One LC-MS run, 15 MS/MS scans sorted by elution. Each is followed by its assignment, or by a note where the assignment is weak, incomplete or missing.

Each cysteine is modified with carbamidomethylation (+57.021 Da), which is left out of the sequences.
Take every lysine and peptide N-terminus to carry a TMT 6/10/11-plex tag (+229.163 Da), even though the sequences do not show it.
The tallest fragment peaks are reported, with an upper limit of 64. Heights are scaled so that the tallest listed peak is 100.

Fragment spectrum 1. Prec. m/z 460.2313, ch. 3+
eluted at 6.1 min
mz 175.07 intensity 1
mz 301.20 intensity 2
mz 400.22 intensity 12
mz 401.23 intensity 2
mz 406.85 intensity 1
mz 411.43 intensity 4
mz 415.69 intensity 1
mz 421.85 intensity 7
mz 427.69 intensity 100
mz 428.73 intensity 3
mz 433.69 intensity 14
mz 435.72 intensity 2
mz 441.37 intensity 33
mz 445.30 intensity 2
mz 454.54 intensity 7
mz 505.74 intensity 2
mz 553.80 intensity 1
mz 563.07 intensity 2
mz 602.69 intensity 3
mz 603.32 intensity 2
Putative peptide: GTGRPNS[+79.9663]PQR [highly likely]
Explained intensity: 81%
Bond coverage: 4 of 9
Protein's organism: Mus musculus
Neutral mass: 1377.672 Da
Stretches of unproven order: G1-G3, P5-S7, P8-Q9
Labelled peaks:
175.07 → y1
301.20 → b4^2
400.22 → y3
401.23 → y3 13C
427.69 → prec-98^3
441.37 → b7-98^2
445.30 → b3
454.54 → prec-18^3
602.69 → b9^2

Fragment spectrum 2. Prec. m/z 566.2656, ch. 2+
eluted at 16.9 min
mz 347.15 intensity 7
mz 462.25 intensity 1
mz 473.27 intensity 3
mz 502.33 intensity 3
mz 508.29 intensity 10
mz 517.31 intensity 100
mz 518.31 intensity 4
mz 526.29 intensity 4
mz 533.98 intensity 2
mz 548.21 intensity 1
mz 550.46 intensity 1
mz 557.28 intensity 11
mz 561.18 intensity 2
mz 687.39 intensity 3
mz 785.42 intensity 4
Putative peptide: S[+79.9663]SSVDTAR [less likely] or SSS[+79.9663]VDTAR [less likely] or SS[+79.9663]SVDTAR [less likely]
Protein's organism: Mus musculus
Neutral mass: 1130.517 Da
Labelled peaks for the leading candidate:
347.15 → y3
473.27 → b3-98
517.31 → prec-98^2
557.28 → prec-18^2
687.39 → b5-98
785.42 → b5

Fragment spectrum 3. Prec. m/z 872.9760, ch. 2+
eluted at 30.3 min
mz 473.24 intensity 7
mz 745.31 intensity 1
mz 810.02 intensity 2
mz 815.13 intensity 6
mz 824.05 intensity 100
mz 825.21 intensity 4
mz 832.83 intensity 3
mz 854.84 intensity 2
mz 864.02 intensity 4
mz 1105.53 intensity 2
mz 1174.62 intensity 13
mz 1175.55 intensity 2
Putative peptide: SSSAGKES[+79.9663]PK [about even]
Neutral mass: 1743.937 Da
Labelled peaks:
824.05 → prec-98^2
864.02 → prec-18^2
1105.53 → b7
1174.62 → b8-98
1175.55 → b8-98 13C

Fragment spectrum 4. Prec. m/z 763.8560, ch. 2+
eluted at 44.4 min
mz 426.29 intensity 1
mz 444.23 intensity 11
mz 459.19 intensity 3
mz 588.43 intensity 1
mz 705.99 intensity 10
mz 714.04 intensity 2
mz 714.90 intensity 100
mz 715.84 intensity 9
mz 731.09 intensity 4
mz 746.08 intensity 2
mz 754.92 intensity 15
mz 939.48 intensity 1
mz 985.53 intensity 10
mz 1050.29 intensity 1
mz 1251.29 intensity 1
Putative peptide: NDESQLS[+79.9663]PATR [more likely than not] or NDES[+79.9663]QLSPATR [less likely]
Protein's organism: Mus musculus
Neutral mass: 1525.697 Da
Labelled peaks for the leading candidate:
444.23 → y4
459.19 → b2
714.90 → prec-98^2
754.92 → prec-18^2
985.53 → b7-98

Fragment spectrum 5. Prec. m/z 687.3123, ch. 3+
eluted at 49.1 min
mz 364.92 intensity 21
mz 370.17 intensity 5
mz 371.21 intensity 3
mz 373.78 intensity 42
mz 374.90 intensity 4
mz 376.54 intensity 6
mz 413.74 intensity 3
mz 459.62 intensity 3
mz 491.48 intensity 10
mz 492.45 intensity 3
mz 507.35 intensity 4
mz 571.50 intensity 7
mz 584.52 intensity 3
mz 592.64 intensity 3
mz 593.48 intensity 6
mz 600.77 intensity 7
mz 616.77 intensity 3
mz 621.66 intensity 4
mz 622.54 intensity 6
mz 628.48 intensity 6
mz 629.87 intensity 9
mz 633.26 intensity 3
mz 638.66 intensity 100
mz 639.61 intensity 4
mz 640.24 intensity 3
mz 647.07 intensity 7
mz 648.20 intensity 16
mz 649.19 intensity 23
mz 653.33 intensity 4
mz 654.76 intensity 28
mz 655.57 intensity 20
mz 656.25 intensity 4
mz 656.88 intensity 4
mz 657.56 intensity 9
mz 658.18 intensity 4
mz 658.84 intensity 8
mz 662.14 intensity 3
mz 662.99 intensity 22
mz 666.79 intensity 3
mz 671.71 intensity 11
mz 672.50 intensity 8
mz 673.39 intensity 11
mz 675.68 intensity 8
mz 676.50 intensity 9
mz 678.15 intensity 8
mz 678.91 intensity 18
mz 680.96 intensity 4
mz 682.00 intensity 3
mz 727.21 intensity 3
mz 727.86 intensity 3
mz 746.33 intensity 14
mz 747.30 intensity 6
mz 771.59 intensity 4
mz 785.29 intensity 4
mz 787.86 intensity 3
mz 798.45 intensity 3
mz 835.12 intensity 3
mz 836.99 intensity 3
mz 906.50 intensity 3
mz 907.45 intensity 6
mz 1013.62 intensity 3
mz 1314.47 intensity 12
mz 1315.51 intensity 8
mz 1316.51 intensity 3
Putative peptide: SSS[+79.9663]AENQEGDPGTDK [about even] or SS[+79.9663]SAENQEGDPGTDK [about even] or S[+79.9663]SSAENQEGDPGTDK [less likely]
Protein's organism: Mus musculus
Neutral mass: 2058.915 Da
Labelled peaks for the leading candidate:
373.78 → y5^2
459.62 → y7^2
491.48 → y2
492.45 → y2 13C
507.35 → b7^2
649.19 → y4 or b10-18^2
654.76 → prec-98^3
657.56 → b11-98^2 or b10^2
673.39 → b5-98
746.33 → y5
747.30 → y5 13C
785.29 → b13^2
1314.47 → b10
1315.51 → b10 13C

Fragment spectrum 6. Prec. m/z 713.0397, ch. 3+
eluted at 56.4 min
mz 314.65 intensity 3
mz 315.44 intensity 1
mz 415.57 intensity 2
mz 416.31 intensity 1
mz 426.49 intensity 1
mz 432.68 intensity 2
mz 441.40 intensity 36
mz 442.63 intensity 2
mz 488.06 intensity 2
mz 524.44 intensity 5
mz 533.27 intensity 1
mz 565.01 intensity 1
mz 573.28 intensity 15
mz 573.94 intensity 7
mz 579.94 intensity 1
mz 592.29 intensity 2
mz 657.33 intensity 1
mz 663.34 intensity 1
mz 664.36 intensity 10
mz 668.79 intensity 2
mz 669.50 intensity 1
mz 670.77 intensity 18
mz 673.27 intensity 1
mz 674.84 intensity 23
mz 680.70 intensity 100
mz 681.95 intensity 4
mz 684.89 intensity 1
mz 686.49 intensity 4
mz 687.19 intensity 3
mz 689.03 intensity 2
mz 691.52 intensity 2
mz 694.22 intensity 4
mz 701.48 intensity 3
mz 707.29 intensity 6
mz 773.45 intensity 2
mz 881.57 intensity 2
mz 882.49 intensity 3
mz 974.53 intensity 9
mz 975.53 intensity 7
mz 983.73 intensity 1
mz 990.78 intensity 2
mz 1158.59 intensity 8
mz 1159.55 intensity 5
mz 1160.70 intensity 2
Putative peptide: AGGGRPSS[+79.9663]PSPSVVSEK [highly likely]
Explained intensity: 60%
Bond coverage: 5 of 16
Protein's organism: Mus musculus
Neutral mass: 2136.097 Da
Stretches of unproven order: A1-R5, P6-S8, P9-S10, P11-V13, S15-K17
Labelled peaks:
314.65 → b5^2
441.40 → b8-98^2
573.28 → b10-18^2
592.29 → y3
680.70 → prec-98^3
691.52 → y4
974.53 → y7
975.53 → y7 13C
1158.59 → y9
1159.55 → y9 13C

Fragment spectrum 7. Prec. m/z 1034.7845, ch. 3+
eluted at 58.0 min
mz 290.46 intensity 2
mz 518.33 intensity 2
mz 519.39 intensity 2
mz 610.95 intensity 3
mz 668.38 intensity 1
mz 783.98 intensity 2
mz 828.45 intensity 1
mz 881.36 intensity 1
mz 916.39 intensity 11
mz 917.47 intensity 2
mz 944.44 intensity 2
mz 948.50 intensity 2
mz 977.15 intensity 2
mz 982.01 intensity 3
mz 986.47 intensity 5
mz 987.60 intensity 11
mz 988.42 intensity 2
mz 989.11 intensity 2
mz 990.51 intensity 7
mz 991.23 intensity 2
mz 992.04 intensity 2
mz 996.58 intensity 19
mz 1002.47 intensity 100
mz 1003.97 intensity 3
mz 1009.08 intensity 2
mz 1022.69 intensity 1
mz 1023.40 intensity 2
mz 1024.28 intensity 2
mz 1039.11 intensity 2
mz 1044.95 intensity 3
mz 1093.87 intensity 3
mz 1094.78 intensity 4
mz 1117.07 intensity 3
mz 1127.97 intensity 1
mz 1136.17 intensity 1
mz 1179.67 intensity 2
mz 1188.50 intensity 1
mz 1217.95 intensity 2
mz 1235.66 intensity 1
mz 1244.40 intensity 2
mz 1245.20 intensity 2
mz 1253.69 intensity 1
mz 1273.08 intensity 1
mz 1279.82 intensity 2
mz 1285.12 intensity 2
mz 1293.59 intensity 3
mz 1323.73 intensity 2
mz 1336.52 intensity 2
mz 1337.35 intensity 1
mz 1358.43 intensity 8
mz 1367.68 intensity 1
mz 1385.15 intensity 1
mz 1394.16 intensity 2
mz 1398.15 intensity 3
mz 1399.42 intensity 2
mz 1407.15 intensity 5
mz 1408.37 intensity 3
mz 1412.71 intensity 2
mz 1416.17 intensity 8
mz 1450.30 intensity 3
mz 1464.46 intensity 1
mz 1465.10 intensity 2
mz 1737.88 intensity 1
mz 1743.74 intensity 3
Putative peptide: EGEAAGGDHETES[+79.9663]TSDKETDIDDR [about even] or EGEAAGGDHETESTS[+79.9663]DKETDIDDR [less likely] or EGEAAGGDHETEST[+79.9663]SDKETDIDDR [less likely] or EGEAAGGDHET[+79.9663]ESTSDKETDIDDR [less likely]
Protein's organism: Mus musculus
Neutral mass: 3101.332 Da
Labelled peaks for the leading candidate:
610.95 → y8^2
916.39 → b8
917.47 → b8 13C
1002.47 → prec-98^3
1044.95 → y16-98^2
1093.87 → y16^2
1358.43 → b22-98^2
1398.15 → b22-18^2
1407.15 → b22^2
1465.10 → b23^2

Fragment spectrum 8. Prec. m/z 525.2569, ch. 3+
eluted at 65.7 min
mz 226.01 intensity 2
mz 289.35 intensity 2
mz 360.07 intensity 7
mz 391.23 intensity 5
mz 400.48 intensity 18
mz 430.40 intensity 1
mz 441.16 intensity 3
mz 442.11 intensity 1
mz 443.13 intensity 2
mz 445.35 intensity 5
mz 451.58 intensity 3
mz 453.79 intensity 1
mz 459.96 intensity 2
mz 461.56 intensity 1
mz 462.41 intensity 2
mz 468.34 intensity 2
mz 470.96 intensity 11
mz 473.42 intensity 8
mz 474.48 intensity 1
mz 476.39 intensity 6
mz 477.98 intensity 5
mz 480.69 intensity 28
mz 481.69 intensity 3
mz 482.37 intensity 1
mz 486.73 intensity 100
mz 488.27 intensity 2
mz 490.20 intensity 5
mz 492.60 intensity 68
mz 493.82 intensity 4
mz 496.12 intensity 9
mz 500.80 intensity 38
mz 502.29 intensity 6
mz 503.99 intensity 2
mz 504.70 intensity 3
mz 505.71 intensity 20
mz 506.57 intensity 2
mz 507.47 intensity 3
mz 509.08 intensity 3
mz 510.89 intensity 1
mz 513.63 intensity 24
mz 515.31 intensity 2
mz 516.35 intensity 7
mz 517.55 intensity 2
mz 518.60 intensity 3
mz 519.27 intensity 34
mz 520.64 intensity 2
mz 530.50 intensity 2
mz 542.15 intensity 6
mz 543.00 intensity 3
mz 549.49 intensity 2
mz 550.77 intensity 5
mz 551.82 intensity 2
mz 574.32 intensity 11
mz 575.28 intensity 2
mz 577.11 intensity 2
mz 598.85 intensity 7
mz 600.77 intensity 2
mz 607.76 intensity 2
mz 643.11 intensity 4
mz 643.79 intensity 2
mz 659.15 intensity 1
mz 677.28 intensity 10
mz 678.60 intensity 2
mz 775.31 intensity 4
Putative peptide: GGYST[+79.9663]PQTLANR [more likely than not] or GGYS[+79.9663]TPQTLANR [less likely]
Protein's organism: Mus musculus
Neutral mass: 1572.749 Da
Labelled peaks for the leading candidate:
360.07 → y3
400.48 → y7^2
473.42 → y4
474.48 → y4 13C
492.60 → prec-98^3
500.80 → b7^2
502.29 → b8-98^2
519.27 → prec-18^3
574.32 → y5
575.28 → y5 13C
677.28 → b5-98
775.31 → b5

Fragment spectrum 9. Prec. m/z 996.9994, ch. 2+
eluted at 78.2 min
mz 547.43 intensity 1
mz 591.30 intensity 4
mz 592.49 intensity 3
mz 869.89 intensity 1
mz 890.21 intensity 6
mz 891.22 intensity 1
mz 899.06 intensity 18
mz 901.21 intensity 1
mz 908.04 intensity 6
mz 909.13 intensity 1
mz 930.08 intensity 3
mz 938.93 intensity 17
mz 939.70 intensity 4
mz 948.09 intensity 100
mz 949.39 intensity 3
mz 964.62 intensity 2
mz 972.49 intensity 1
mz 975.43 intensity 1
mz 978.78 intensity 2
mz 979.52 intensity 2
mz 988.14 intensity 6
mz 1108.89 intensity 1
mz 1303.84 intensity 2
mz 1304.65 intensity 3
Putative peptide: T[+79.9663]PLSNS[+79.9663]RSSLNAK [less likely] or T[+79.9663]PLSNSRS[+79.9663]SLNAK [less likely] or T[+79.9663]PLSNSRSS[+79.9663]LNAK [less likely] or T[+79.9663]PLS[+79.9663]NSRSSLNAK [less likely]
Neutral mass: 1991.984 Da
Labelled peaks for the leading candidate:
948.09 → prec-98^2
988.14 → prec-18^2

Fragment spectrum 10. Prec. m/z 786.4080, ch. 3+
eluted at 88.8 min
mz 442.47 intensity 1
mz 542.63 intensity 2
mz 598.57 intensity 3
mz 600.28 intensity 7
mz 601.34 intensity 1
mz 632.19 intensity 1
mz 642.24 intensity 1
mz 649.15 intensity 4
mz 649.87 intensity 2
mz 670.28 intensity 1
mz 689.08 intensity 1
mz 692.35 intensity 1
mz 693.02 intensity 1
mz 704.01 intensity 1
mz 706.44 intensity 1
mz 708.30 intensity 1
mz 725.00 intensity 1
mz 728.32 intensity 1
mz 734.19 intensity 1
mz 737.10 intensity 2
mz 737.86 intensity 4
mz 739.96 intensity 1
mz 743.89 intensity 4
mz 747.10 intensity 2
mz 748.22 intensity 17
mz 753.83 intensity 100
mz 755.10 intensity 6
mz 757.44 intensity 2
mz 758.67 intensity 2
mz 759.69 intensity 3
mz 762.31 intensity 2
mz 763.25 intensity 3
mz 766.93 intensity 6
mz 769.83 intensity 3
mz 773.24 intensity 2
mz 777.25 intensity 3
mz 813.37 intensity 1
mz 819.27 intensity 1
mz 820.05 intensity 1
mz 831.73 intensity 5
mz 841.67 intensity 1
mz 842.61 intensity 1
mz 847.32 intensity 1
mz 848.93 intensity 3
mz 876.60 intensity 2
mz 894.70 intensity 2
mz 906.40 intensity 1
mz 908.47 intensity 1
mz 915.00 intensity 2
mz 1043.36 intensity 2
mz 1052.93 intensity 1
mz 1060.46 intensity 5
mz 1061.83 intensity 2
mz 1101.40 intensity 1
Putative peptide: LVSS[+79.9663]KEDLAGPSAGSSSAR [more likely than not] or LVS[+79.9663]SKEDLAGPSAGSSSAR [less likely]
Protein's organism: Mus musculus
Neutral mass: 2356.202 Da
Labelled peaks for the leading candidate:
598.57 → b4-98
600.28 → b7-98^2
753.83 → prec-98^3
831.73 → y15^2
848.93 → b13-98^2
876.60 → y10
1060.46 → y12

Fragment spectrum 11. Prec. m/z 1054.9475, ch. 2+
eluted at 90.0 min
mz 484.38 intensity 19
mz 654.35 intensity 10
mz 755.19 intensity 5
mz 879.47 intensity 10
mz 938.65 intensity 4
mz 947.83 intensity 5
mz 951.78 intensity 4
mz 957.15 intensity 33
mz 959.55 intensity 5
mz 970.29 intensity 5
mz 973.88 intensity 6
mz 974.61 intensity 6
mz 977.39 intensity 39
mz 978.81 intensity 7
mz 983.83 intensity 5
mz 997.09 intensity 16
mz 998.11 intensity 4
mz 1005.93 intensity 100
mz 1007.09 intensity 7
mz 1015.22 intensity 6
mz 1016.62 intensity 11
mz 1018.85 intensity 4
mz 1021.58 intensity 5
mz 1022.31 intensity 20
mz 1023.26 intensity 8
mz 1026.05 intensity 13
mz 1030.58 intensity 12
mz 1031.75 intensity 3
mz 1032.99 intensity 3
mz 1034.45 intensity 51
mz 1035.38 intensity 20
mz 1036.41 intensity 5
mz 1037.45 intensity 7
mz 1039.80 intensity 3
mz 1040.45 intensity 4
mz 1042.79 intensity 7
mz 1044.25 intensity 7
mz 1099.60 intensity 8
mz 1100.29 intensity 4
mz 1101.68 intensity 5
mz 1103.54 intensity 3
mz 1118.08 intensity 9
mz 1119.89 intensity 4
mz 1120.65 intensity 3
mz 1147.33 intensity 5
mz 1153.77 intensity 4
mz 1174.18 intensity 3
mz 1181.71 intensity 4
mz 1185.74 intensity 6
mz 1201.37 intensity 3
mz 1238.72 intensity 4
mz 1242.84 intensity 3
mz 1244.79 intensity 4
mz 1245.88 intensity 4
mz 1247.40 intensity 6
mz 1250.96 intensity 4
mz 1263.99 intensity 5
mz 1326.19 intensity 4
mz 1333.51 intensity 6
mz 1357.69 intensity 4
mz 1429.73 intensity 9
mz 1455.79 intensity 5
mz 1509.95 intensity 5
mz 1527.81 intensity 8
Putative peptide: QGS[+79.9663]PTQS[+79.9663]PPADTSFGSR [highly likely]
Explained intensity: 46%
Bond coverage: 4 of 16
Protein's organism: Mus musculus
Neutral mass: 2107.880 Da
Stretches of unproven order: Q1-S3, P4-Q6, P8-D11, T12-R17
Labelled peaks:
484.38 → b3-98
654.35 → y6
977.39 → b7-98
1005.93 → prec-98^2
1016.62 → y10-18
1034.45 → y10
1035.38 → y10 13C
1103.54 → y11-98
1201.37 → y11
1357.69 → b11-98
1429.73 → y14-98
1455.79 → b11
1527.81 → y14

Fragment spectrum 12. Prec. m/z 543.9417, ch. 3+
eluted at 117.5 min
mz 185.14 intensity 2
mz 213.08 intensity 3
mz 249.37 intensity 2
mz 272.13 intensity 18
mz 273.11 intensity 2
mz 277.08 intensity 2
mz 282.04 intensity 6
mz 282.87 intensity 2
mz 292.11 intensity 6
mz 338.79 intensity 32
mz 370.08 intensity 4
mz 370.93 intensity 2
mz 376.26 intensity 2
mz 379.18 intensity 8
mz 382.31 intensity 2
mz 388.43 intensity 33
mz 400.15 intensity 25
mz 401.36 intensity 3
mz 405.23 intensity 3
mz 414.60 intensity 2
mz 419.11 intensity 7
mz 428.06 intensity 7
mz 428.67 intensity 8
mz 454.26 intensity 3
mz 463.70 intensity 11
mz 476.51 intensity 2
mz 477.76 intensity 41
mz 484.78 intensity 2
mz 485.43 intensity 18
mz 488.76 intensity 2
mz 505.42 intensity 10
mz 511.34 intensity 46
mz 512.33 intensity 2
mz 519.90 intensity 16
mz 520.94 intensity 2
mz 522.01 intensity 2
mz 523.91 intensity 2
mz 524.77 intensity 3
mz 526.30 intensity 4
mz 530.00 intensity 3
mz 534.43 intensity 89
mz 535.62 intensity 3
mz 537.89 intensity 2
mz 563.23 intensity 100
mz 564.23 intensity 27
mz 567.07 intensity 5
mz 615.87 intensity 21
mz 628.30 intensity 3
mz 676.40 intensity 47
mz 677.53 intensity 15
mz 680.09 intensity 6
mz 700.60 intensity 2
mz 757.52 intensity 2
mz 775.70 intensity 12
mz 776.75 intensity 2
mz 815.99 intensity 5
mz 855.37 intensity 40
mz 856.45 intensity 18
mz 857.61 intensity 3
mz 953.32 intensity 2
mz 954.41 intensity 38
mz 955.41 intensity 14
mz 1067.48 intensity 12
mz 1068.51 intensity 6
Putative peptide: IDS[+79.9663]TEVIYQPR [about even] or IDST[+79.9663]EVIYQPR [about even]
Protein's organism: Mus musculus
Neutral mass: 1628.803 Da
Labelled peaks for the leading candidate:
272.13 → y2
338.79 → y5^2
388.43 → y6^2
400.15 → y3
419.11 → b5-18^2
428.06 → b5^2
477.76 → b6^2
485.43 → b7-98^2
511.34 → prec-98^3
534.43 → b7^2
563.23 → y4
564.23 → y4 13C
615.87 → b8^2
628.30 → b4-98
676.40 → y5
677.53 → y5 13C
855.37 → b5
954.41 → b6
955.41 → b6 13C
1067.48 → b7
1068.51 → b7 13C

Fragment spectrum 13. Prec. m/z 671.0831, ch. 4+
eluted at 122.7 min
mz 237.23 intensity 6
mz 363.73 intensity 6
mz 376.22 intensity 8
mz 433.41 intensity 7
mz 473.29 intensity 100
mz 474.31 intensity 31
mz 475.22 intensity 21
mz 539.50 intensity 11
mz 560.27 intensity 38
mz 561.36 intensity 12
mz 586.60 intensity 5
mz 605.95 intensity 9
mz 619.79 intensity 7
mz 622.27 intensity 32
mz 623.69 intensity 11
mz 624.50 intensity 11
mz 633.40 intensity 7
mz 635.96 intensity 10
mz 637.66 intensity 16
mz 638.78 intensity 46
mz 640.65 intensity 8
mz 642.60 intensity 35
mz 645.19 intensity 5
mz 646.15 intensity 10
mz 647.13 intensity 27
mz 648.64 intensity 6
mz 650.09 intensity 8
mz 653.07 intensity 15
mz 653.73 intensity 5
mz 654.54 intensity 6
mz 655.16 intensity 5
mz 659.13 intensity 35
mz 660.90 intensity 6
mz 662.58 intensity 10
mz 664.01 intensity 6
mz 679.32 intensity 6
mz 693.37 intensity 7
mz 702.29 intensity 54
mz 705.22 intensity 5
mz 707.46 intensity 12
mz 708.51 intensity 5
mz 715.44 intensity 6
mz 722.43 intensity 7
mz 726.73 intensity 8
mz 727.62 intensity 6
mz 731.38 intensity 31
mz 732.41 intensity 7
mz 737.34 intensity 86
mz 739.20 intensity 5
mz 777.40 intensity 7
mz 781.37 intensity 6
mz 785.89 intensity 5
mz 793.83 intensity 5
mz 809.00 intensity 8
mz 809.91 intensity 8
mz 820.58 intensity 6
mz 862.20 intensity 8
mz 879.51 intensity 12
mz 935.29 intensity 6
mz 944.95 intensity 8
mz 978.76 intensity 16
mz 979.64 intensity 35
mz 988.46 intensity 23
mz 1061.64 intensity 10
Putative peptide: HEGLAET[+79.9663]PETSPESLSFSPK [highly likely]
Explained intensity: 42%
Bond coverage: 8 of 19
Protein's organism: Mus musculus
Neutral mass: 2680.303 Da
Stretches of unproven order: H1-A5, E6-E9, P12-S16
Labelled peaks:
237.23 → y2^2
376.22 → y1
473.29 → y2
474.31 → y2 13C
560.27 → y3
561.36 → y3 13C
637.66 → b9^2
638.78 → b10-98^2
654.54 → y10^2
707.46 → y4
708.51 → y4 13C
731.38 → b11^2
737.34 → b5
777.40 → y5-17
1061.64 → b17^2

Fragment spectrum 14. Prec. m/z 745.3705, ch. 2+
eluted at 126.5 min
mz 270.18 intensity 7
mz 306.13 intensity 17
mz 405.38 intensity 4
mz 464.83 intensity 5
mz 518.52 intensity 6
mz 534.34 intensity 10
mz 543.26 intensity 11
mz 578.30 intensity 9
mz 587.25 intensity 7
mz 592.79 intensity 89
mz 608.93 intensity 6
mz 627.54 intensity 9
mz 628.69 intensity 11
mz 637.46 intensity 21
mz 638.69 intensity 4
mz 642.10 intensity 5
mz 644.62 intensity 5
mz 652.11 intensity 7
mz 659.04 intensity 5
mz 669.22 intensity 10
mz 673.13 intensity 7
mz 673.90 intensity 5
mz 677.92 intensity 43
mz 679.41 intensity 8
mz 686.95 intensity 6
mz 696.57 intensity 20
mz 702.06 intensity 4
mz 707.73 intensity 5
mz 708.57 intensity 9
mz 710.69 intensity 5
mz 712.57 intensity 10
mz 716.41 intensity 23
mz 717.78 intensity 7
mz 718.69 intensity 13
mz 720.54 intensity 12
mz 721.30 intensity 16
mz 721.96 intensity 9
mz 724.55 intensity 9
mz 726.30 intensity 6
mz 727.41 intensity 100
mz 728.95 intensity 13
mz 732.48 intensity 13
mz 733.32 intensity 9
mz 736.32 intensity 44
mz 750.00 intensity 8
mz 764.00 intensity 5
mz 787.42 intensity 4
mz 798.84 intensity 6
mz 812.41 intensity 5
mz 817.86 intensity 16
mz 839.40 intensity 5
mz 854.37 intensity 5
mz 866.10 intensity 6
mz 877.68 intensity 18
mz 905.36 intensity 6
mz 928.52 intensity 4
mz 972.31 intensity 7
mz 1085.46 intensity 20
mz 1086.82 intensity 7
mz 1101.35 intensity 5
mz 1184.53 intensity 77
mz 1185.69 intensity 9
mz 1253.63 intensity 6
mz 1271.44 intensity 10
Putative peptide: S[+79.9663]VSSGSGTLVSTV [about even] or SVSS[+79.9663]GSGTLVSTV [less likely] or SVS[+79.9663]SGSGTLVSTV [less likely]
Neutral mass: 1488.726 Da
Labelled peaks for the leading candidate:
306.13 → y3
652.11 → b4-18
696.57 → prec-98^2
716.41 → b6-98
727.41 → b5
736.32 → prec-18^2
972.31 → b8
1085.46 → b9
1184.53 → b10
1185.69 → b10 13C
1253.63 → b11-18
1271.44 → b11

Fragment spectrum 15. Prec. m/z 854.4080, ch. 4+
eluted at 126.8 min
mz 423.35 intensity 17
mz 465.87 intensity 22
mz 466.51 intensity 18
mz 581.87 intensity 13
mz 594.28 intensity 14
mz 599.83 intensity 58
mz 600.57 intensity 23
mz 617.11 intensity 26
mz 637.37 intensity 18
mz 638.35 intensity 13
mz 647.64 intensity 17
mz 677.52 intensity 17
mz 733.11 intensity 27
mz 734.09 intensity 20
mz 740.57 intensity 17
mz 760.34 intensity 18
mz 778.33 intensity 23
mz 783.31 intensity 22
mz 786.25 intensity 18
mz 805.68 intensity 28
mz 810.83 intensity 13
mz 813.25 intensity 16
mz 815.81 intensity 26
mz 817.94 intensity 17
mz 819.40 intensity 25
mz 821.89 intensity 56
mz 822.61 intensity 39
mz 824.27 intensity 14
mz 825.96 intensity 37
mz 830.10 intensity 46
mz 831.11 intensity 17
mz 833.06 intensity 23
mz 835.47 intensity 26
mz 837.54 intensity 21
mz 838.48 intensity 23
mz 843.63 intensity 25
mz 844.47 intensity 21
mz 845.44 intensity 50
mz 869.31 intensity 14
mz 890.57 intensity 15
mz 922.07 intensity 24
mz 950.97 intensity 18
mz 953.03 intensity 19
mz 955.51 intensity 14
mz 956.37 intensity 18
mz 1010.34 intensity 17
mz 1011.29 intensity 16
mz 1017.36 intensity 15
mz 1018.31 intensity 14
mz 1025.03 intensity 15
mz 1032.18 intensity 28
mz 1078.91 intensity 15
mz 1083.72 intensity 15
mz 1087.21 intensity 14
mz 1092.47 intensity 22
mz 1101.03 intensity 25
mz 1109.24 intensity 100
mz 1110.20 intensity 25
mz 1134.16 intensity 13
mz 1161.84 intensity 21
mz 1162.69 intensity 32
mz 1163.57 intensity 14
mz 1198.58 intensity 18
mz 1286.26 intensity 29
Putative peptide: FTIDSDAISASS[+79.9663]PEKEPQQPAGGGDTDR [less likely] or FTIDSDAIS[+79.9663]ASSPEKEPQQPAGGGDTDR [less likely] or FTIDSDAISAS[+79.9663]SPEKEPQQPAGGGDTDR [less likely] or FT[+79.9663]IDSDAISASSPEKEPQQPAGGGDTDR [less likely]
Neutral mass: 3413.603 Da
Labelled peaks for the leading candidate:
423.35 → y9^2
599.83 → y12^2
830.10 → prec-98^4
845.44 → y9
956.37 → y10-17 or y16^2
1092.47 → b8
1109.24 → b16^2
1198.58 → y12

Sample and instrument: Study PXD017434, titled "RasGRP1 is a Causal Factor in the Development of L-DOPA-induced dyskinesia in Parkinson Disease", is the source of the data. The sample comes from Mus musculus. The study asks how striatal RasGRP1 contributes to L-DOPA-induced dyskinesia in a 6-hydroxydopamine lesioned mouse model of Parkinson disease. Striatum from wild type and RasGRP1 knockout mice treated with L-DOPA was analysed by TMT-labelled phosphoproteomics, with both genotypes multiplexed in each plex. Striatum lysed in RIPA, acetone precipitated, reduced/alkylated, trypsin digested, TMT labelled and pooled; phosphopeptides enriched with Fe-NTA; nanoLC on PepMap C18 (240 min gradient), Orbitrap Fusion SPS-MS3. Sample details: material: striatum; treatment: L-DOPA; extract: phosphopeptide enrichment (Fe-NTA). Proteins were subjected to digestion with trypsin. The peptide ions were fragmented by CID; the mass spectrometer was Orbitrap Fusion. Fragment masses are of low resolution, good to about 0.5 m/z.